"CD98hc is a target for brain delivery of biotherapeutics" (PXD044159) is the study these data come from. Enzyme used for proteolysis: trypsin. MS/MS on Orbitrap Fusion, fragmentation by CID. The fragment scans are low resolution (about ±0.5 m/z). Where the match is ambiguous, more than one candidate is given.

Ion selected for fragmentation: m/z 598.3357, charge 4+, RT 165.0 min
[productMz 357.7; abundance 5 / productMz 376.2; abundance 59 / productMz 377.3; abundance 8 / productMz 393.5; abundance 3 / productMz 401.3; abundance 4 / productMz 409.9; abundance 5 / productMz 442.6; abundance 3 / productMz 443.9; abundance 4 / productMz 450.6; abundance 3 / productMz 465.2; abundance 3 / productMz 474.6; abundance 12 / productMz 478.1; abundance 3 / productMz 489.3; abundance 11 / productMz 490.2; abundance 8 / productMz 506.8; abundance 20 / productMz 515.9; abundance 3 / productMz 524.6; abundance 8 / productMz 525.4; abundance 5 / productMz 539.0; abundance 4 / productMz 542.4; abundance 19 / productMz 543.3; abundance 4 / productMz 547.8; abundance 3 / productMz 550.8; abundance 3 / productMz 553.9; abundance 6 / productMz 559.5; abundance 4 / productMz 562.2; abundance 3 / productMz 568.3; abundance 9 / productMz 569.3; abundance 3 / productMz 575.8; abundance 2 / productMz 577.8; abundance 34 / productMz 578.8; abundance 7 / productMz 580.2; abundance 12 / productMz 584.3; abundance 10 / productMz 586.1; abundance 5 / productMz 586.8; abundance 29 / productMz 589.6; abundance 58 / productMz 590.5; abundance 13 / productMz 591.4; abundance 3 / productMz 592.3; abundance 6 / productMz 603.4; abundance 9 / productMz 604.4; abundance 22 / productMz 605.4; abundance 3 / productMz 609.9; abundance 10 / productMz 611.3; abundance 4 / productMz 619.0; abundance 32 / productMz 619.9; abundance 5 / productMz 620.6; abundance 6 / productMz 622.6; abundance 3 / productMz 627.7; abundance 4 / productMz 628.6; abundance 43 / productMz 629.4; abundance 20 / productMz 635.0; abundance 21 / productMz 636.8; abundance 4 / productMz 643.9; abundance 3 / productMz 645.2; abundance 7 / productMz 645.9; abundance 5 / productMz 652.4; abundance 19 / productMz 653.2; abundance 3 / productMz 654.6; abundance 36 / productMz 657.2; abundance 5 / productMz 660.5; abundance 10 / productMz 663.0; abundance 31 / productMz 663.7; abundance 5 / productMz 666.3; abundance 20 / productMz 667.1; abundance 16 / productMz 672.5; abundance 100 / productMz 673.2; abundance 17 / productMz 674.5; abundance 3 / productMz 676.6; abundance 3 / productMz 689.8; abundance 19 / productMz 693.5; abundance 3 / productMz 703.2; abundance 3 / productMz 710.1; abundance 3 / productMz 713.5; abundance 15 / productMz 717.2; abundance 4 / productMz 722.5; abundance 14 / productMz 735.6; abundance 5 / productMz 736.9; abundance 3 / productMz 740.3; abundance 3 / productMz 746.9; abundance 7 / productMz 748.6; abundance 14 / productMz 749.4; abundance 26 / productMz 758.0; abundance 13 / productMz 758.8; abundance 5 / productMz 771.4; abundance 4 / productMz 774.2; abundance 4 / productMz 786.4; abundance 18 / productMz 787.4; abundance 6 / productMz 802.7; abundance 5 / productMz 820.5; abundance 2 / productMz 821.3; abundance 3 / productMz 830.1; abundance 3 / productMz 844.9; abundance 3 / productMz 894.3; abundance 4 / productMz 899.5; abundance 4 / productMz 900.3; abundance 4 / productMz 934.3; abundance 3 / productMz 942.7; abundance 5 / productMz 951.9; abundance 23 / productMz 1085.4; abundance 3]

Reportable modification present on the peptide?
Yes. Modification(s): a TMT 6/10/11-plex tag on the N-terminus and a TMT 6/10/11-plex tag on K19.

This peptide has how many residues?
It has 19 residues.

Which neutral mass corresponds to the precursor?
2389.314 Da, from (m/z − 1.00728) × 4.

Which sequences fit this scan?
{"[TMT6plex]-DELQALLAATSTAGSQDIK[TMT6plex]": "high"}

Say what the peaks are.
376.2: y1
377.3: y1 13C
489.3: y2
568.3: y9^2
577.8: b9^2
604.4: y3
605.4: y3 13C
619.0: y10^2
628.6: b10^2
654.6: y11^2
663.0: b11-H2O^2
689.8: y12^2
713.5: b12-H2O^2
722.5: b12^2
758.0: b13^2
786.4: b5 or b14^2
899.5: b6
951.9: b17^2

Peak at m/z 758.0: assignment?
The ion at m/z 758.0 is b13^2, corresponding to the first 13 residues (DELQALLAATSTA), charge 2+.

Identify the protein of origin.
Alpha-1-syntrophin (SNTA1, Q13424), residues 277 to 295.

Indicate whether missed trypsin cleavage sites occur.
None were missed.